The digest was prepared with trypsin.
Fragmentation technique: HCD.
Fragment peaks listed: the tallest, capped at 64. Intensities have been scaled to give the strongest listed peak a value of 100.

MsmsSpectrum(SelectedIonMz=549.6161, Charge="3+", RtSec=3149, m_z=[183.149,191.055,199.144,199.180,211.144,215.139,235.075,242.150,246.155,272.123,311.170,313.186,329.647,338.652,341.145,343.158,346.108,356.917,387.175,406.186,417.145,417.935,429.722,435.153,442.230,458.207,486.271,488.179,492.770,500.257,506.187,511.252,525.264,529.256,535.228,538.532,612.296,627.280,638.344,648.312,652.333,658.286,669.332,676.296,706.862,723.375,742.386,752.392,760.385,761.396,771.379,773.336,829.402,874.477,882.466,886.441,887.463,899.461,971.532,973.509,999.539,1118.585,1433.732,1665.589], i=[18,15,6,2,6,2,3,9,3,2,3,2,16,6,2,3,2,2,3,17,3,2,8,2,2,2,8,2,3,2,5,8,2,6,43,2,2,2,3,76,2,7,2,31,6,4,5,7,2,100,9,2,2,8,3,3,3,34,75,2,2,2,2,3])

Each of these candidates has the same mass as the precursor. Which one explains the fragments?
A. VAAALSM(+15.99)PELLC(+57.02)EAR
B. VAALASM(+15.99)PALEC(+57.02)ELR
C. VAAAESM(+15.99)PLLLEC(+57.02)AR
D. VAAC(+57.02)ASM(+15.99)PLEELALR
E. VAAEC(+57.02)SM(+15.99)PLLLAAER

C: VAAAESM(+15.99)PLLLEC(+57.02)AR.

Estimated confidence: high
Fragment annotation: y(2) at 246.155, y(3) at 406.186, y(4) at 535.228, y(5) at 648.312, y(6) at 761.396, y(7) at 874.477, y(8) at 971.532, y(8)++ at 486.271, b(3) at 242.150, b(4) at 313.186, b(5) at 442.230, b(6) at 529.256, b(7) at 676.296, b(9) at 886.441, b(6)-H2O at 511.252, b(7)-CH4SO at 612.296, b(7)-H2O at 658.286, internal PL-CO at 183.149, internal PL at 211.144, internal SM(+15.99) at 235.075, internal AAE at 272.123, internal AAAE at 343.158, internal AESM(+15.99) at 435.153